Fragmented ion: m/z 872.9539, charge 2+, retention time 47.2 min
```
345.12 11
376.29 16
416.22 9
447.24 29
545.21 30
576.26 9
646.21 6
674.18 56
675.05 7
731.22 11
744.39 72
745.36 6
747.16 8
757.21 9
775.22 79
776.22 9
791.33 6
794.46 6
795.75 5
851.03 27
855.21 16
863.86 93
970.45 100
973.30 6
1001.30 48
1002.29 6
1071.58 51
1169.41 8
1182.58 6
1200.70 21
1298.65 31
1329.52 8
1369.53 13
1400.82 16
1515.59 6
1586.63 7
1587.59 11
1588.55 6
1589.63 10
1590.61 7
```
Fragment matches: 345.12 = b(1); 376.29 = y(1); 416.22 = b(2); 447.24 = y(2); 545.21 = b(3); 576.26 = y(3); 646.21 = a(4); 674.18 = b(4); 675.05 = b(4)+i; 744.39 = y(5); 745.36 = y(5)+i; 747.16 = a(5); 757.21 = b(5)-H2O; 775.22 = b(5); 776.22 = b(5)+i; 863.86 = precursor-H2O^2; 970.45 = y(7); 973.30 = a(7); 1001.30 = b(7); 1002.29 = b(7)+i; 1071.58 = y(8); 1169.41 = b(9); 1182.58 = y(9)-H2O; 1200.70 = y(9); 1298.65 = b(10); 1329.52 = y(10); 1369.53 = b(11); 1400.82 = y(11)
Suggested sequence: (+229.16)-DAEETPEPAEAK(+229.16)
Confidence: 0.99
PTMs: a TMT 6/10/11-plex tag on the N-terminus and a TMT 6/10/11-plex tag on K12 | Precursor mass error: -0.0 ppm | Explained intensity: 87% | Organism: Mus musculus | Precursor neutral mass: 1743.893 Da | Residues the ladder does not order: P6-E7, P8-A9

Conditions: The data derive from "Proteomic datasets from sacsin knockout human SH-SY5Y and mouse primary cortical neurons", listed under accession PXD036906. This sample is of Mus musculus origin. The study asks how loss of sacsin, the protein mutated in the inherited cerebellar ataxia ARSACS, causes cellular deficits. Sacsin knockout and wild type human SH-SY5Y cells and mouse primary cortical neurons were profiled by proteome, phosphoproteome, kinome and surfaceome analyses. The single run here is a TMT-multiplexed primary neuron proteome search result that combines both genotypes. Proteins were cut into peptides with trypsin. The experiment used CID for fragmentation. Low-resolution MS/MS; allow 0.5 m/z on fragment masses.